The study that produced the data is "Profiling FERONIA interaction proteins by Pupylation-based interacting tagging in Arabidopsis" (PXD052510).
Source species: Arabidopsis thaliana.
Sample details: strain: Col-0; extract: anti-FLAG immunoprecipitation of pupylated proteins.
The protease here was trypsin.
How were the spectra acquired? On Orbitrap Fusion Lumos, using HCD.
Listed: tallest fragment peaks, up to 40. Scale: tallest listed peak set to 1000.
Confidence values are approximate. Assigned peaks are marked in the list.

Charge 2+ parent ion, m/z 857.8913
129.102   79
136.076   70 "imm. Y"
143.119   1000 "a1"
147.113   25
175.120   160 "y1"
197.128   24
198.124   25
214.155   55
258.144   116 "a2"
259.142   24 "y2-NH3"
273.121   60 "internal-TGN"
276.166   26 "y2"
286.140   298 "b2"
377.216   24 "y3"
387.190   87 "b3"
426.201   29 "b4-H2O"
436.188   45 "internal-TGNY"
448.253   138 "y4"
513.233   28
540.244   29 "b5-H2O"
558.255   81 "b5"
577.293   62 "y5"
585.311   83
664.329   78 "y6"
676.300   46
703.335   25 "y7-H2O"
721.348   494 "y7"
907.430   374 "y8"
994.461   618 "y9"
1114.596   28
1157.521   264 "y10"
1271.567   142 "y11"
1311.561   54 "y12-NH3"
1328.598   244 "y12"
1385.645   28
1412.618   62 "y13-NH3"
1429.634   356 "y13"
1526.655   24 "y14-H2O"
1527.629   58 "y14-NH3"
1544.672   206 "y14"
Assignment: (+57.02)-LDTGNYSWGSEATTR (confidence 0.80)
Neutral mass: 1713.768 Da